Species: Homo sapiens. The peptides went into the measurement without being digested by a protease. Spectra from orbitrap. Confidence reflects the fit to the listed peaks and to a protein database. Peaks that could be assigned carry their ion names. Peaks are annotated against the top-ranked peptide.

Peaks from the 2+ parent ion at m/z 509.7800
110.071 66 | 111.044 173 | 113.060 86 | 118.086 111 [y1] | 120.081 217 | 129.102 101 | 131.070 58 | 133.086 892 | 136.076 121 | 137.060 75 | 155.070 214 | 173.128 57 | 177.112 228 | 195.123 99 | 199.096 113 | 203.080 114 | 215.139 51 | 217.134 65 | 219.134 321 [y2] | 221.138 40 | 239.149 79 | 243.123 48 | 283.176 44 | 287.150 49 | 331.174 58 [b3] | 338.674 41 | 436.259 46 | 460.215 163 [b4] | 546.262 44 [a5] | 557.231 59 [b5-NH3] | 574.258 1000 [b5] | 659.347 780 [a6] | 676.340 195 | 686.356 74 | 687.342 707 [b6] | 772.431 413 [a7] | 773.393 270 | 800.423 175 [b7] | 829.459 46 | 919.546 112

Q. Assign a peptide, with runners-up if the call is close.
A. RSSENILTV (prob. 99%)

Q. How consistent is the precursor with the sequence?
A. The error is 0.0 ppm, given a calculated m/z of 509.7800.

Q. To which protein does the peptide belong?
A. Deoxynucleotidyltransferase terminal-interacting protein 2 (DNTTIP2, Q5QJE6), residues 272 to 280.

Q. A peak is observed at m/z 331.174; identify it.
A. Ion: b3. m/z: 331.174. Corresponds to the first 3 residues (RSS), charge 1+.